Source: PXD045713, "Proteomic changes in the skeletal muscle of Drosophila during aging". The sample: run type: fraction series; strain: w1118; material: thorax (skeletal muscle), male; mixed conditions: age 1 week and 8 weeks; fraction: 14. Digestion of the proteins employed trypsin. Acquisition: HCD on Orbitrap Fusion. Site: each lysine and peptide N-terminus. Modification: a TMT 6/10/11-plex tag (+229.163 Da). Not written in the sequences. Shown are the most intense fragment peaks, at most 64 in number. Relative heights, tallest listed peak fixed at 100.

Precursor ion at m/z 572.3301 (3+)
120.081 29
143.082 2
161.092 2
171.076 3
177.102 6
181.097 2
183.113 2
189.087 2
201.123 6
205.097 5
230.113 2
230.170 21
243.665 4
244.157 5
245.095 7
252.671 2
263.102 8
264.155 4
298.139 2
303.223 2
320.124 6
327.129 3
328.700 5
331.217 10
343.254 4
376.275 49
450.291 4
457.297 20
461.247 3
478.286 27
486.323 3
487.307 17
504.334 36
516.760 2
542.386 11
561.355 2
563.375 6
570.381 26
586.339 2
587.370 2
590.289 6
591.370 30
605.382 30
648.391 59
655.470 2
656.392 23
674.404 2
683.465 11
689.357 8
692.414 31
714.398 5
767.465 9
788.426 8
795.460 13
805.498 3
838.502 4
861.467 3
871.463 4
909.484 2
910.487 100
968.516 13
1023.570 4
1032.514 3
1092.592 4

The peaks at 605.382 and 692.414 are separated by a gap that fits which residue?
The observed gap, 87.032, agrees with the residue mass of serine (S), 87.032.

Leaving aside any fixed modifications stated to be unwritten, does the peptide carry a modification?
Modifications to report: none.

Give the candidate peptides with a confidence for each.
TFLGFDLSTQK (very strong, 99%)

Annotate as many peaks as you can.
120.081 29 imm(F)
143.082 2 none
161.092 2 ST-CO internal
171.076 3 ST-H2O internal
177.102 6 GF-CO internal
181.097 2 none
183.113 2 LS-H2O internal
189.087 2 ST internal
201.123 6 LS internal
205.097 5 GF internal
230.113 2 TQ internal
230.170 21 whole tag
243.665 4 none
244.157 5 y2-NH3++
245.095 7 none
252.671 2 y2++
263.102 8 FD internal
264.155 4 none
298.139 2 none
303.223 2 a1
320.124 6 GFD internal
327.129 3 none
328.700 5 none
331.217 10 b1
343.254 4 none
376.275 49 y1
450.291 4 a2
457.297 20 none
461.247 3 none
478.286 27 b2
486.323 3 y2-H2O
487.307 17 y2-NH3
504.334 36 y2
516.760 2 none
542.386 11 none
561.355 2 none
563.375 6 a3
570.381 26 none
586.339 2 none
587.370 2 y3-H2O
590.289 6 none
591.370 30 b3
605.382 30 y3
648.391 59 b4
655.470 2 none
656.392 23 none
674.404 2 y4-H2O
683.465 11 none
689.357 8 none
692.414 31 y4
714.398 5 none
767.465 9 a5
788.426 8 none
795.460 13 b5
805.498 3 y5
838.502 4 none
861.467 3 none
871.463 4 none
909.484 2 none
910.487 100 b6
968.516 13 none
1023.570 4 b7
1032.514 3 none
1092.592 4 b8-H2O

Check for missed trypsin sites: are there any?
Missed sites: 0.

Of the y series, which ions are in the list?
y1, y2, y3, y4 and y5.